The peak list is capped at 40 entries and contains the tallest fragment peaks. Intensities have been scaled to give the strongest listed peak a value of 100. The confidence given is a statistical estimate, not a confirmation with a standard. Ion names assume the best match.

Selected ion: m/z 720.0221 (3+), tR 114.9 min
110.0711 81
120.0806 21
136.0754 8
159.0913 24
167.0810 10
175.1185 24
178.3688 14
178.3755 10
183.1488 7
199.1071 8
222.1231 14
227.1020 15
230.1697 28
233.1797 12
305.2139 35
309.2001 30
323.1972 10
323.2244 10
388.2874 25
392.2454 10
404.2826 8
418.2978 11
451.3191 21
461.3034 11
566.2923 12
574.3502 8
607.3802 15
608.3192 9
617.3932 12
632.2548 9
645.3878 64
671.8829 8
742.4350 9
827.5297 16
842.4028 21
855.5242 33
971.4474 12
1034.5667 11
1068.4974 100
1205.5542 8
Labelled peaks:
- 175.12: y1
- 566.29: y4
- 842.40: y6
- 971.45: y7
- 1068.50: y8
- 1205.55: y9
- 392.25: b1
- 574.35: b3-H3PO4
- 645.39: b4-H3PO4
- 742.44: b5-H3PO4
- 855.52: b6-H3PO4
- 199.11: internal PE-CO
- 227.10: internal PE
- 632.25: internal PEFEE
- 110.07: Imm-H
- 120.08: Imm-F
- 136.08: Imm-Y
- 305.21: tag ion
Candidates:
- [TMTpro]-SLS[Phospho]APLHPEFEEVYR [secure, 98%]
Organism: Mus musculus

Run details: The biological material was derived from Mus musculus. Experimental condition: material: pancreas tissue; extract: phosphopeptide enrichment (Fe-NTA). Cleaved with trypsin. Fragmentation: HCD; instrument: Orbitrap Fusion Lumos.